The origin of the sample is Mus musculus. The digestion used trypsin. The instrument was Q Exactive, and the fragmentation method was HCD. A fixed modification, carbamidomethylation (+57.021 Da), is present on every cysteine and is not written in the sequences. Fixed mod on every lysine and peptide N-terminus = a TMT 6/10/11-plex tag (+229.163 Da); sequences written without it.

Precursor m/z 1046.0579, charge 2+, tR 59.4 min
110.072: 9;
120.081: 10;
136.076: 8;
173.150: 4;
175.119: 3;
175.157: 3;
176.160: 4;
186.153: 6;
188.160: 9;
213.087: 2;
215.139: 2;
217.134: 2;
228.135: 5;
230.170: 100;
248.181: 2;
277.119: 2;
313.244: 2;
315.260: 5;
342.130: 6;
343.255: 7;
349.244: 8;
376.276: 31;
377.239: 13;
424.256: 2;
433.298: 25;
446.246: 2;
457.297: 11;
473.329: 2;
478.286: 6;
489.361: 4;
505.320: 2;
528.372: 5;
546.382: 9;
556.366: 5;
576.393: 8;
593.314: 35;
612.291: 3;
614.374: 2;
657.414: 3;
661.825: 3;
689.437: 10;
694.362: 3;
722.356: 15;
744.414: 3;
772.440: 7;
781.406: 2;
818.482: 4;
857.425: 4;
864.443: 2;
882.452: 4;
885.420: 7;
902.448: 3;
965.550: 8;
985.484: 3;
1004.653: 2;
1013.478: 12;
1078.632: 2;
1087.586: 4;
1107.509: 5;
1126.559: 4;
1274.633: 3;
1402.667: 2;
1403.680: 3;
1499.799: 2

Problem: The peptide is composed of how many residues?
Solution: The peptide is 13 residues long.

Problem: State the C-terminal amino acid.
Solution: K, that is, lysine.

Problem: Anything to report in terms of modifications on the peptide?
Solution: Yes, the peptide carries methylation on E10.

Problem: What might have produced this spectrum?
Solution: FTDEYQLFEE(me)LGK (confidence 85%); or other (confidence 15%)

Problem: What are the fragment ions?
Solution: imm F 120.081, imm Y 136.076, whole tag 230.170, internal FE 277.119, a1 349.244, y1 376.276, b1 377.239, y2 433.298, b2 478.286, y3-H2O 528.372, y3 546.382, b3 593.314, y4 689.437, a4 694.362, b4 722.356, y5 818.482, a5 857.425, b5 885.420, y6 965.550, a6 985.484, b6 1013.478, y7 1078.632, b7 1126.559, b9 1402.667, b9 13C 1403.680